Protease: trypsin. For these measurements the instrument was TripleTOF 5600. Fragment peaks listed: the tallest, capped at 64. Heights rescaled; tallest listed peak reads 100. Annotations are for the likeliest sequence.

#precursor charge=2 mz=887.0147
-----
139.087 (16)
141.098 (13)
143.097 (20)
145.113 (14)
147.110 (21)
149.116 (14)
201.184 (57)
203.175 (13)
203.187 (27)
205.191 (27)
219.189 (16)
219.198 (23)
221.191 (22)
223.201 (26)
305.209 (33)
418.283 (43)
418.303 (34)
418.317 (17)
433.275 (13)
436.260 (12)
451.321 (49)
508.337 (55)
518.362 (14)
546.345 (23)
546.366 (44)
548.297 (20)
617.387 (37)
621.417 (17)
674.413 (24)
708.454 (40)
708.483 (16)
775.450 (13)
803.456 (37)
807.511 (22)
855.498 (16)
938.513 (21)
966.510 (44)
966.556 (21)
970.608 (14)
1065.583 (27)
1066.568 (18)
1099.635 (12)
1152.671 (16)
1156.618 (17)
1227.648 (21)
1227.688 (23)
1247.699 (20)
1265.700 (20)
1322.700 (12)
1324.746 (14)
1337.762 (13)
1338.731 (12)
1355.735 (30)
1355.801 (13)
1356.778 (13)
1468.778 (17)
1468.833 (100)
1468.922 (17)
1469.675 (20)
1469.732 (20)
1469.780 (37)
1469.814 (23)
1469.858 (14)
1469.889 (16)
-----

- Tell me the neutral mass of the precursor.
  From (m/z − 1.00728) × 2 we get 1772.015 Da.

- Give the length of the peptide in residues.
  Peptide length = 11 residues.

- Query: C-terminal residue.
  K = lysine.

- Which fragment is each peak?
  y1 +K[+304.2054] = 451.321, y2 +G = 508.337, y3 +L = 621.417, y4 +S = 708.454, y5 +V = 807.511, y7 +EY = 1099.635, y9 +AG = 1227.688, y10 +Q = 1355.735, b1 +[+304.2054]-L = 418.303, b2 +Q = 546.345, b3 +A = 617.387, b4 +G = 674.413, b5 +E = 803.456, b6 +Y = 966.510, b7 +V = 1065.583, b9 +SL = 1265.700, b10 +G = 1322.700, y10-H2O = 1337.762, y10-NH3 = 1338.731, b9-H2O = 1247.699, a2 = 518.362, cleaved tag = 305.209

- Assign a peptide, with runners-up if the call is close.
  [+304.2054]-LQAGEYVSLGK[+304.2054]
Chance of being right: 99%

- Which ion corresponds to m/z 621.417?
  Ion y3 is the peak at m/z 621.417: the last 3 residues (LGK), charge 1+.

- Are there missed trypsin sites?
  No missed sites.

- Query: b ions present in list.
  b1, b2, b3, b4, b5, b6, b7, b9 and b10.

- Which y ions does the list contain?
  y1, y2, y3, y4, y5, y7, y9 and y10.